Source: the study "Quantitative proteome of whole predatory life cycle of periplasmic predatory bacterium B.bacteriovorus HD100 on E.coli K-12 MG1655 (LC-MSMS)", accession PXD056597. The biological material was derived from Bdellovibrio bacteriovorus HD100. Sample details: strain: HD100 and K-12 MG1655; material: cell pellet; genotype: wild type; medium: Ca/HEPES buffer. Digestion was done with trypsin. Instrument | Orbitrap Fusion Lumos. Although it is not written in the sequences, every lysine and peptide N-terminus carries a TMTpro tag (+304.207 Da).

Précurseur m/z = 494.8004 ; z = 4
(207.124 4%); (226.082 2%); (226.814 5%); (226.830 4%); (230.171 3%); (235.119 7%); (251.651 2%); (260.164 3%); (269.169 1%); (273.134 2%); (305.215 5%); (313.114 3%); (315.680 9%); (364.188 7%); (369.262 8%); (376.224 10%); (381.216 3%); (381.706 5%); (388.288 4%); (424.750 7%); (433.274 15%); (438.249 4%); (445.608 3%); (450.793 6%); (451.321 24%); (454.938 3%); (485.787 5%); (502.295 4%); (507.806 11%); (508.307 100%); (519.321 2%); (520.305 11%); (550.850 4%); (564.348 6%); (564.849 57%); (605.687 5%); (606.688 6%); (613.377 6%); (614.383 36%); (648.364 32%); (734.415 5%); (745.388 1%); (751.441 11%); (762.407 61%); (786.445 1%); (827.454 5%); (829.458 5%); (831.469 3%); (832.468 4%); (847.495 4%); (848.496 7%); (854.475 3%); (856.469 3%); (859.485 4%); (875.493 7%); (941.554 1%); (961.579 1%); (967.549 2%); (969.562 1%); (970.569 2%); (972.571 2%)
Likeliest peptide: KYDLPHYK
Match confidence: almost certain
Elemental formula: C75[13C]21H149N15[15N]6O22; Calculated monoisotopic mass: 1975.1713 Da; Measured neutral mass: 1975.172 Da
Assigned peaks: int PH-CO 207.124; int PH 235.119; intact tag 305.215; b1^2 369.262; y3^2 376.224; y4^2 424.750; b2^2 450.793; y1 451.321; b6^3 454.938; b3^2 508.307; b4^2 564.849; b5^2 613.377; y2 614.383; y3-NH3 734.415; y3 751.441; y4-NH3 831.469; y4-NH3 iso1 832.468; y4 848.496; y5 961.579